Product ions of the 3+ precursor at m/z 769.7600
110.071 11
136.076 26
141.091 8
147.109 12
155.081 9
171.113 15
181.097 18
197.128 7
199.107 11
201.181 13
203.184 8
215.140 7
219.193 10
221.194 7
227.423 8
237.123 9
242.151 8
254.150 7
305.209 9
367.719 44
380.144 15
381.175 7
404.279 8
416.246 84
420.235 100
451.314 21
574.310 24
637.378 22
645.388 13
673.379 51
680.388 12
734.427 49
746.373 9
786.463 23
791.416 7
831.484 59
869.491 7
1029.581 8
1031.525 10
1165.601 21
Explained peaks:
| m/z | ion |
|---|---|
| 451.314 | y(1) +K(+304.21) |
| 637.378 | y(3) +GE |
| 734.427 | y(4) +P |
| 367.719 | y(4)(2+) |
| 831.484 | y(5) +P |
| 416.246 | y(5)(2+) |
| 1029.581 | y(7) +PT |
| 420.235 | b(1) +(+304.21)-D |
| 574.310 | b(3) +PG |
| 673.379 | b(4) +V |
| 786.463 | b(5) +I |
| 1165.601 | b(8) +TYD |
| 869.491 | b(6)-H2O |
| 645.388 | a(4) |
| 155.081 | int(PG) |
| 171.113 | int(PT-CO) |
| 181.097 | int(PT-H2O) |
| 199.107 | int(PT) |
| 254.150 | int(PGV) |
| 380.144 | int(TYD) |
| 381.175 | int(PPGE) |
| 136.076 | Imm-Y |
| 305.209 | tag ion |
Suggested sequence: (+304.21)-DPGVITYDLPTPPGEK(+304.21), firm
Modifications: an iTRAQ 8-plex tag on the N-terminus and an iTRAQ 8-plex tag on K16; Molecular formula: C91[13C]14H167N23[15N]2O32; Monoisotopic mass: 2306.2619 Da; Bonds covered: 10 of 15; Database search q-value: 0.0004; Measured neutral mass: 2306.258 Da; Order not fixed by the main ion series: P2-G3, T6-D8, P10-T11, G14-E15

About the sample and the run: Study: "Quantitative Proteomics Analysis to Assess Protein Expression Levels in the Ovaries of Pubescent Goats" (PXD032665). The sample material stems from Capra hircus. The sample: strain: Anhui white goat; material: ovary; itraq mix: prepubertal and pubertal ovaries. Enzymatic digestion was performed using trypsin. Instrument: Q Exactive HF.